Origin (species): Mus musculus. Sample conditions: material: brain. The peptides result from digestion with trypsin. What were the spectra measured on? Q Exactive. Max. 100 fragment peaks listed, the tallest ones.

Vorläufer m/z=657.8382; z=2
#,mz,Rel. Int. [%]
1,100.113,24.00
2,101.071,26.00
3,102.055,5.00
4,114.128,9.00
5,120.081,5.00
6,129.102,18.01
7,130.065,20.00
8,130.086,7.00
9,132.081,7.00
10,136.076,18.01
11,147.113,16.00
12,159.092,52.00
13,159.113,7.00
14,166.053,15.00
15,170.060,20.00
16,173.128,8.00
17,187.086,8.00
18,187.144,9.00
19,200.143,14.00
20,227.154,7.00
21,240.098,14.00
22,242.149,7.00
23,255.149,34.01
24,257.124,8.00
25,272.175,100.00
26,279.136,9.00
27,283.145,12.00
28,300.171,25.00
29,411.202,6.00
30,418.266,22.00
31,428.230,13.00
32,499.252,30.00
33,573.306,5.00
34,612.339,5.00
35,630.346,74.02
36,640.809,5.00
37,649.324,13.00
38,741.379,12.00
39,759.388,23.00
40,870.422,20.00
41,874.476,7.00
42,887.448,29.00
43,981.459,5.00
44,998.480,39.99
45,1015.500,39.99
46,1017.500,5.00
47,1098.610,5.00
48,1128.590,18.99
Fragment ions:
y1	147.113
y4	418.266
y6	630.346
y7	759.388
y8	887.448
y9	1015.500
y10	1128.590
b2	300.171
b3	428.230
y1-H2O	129.102
y1-NH3	130.086
y6-H2O	612.339
y7-H2O	741.379
y8-NH3	870.422
y9-NH3	998.480
y9-H2O++	499.252
b3-NH3	411.202
a2	272.175
prec-NH3++	649.324
LQ internal	242.149
QQ internal	257.124
imm. Q	101.071
imm. E	102.055
imm. W	159.092
Proposed peptides:
1. WLQQEPDGTIK [99%]
PTMs: none
Formula: C59H91N15O19
Mass error: +0.2 ppm
Backbone bonds with an ion: 7 of 10
Observed mass: 1313.662 Da
Specificity: one end was not made by the enzyme